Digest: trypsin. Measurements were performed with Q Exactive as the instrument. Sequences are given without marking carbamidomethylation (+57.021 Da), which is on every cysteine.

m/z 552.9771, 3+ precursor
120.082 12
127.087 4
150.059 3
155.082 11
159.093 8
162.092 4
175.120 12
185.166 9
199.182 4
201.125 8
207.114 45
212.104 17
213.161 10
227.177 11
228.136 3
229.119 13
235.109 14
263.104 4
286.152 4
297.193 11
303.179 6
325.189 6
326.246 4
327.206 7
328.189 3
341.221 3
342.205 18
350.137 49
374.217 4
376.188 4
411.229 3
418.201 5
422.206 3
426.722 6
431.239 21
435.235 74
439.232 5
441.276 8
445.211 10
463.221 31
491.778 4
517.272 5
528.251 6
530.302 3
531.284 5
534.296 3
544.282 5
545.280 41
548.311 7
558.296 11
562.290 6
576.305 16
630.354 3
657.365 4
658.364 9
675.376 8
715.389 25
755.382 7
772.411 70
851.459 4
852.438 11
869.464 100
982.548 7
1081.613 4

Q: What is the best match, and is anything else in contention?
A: SFDLIVLPGGLNGAQR
Posterior probability: 99%

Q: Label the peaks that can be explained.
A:
y1 +R	175.120
y2 +Q	303.179
y3 +A	374.217
y4 +G	431.239
y5 +N	545.280
y6 +L	658.364
y7 +G	715.389
y8 +G	772.411
y9 +P	869.464
y9^2+	435.235
y10 +L	982.548
y10^2+	491.778
y11 +V	1081.613
b2 +SF	235.109
b3 +D	350.137
b4 +L	463.221
b5 +I	576.305
b6 +V	675.376
y2-NH3	286.152
y5-NH3	528.251
y8-NH3	755.382
y9-NH3	852.438
y9-NH3^2+	426.722
b4-H2O	445.211
b5-H2O	558.296
b6-H2O	657.365
a2	207.114
a5	548.311
PG-CO internal	127.087
PG internal	155.082
IV-CO internal	185.166
LI-CO internal	199.182
DL-CO internal	201.125
PGG internal	212.104
IV internal	213.161
LI internal	227.177
LN internal	228.136
DL internal	229.119
FD internal	263.104
LPGG internal	325.189
LIV internal	326.246
DLI internal	342.205
FDL internal	376.188
PGGLN internal	439.232
DLIV internal	441.276
Imm-F	120.082

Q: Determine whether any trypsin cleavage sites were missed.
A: No.

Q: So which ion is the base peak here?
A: m/z 869.464 is assigned as y9, that is, the last 9 residues (PGGLNGAQR), charge 1+.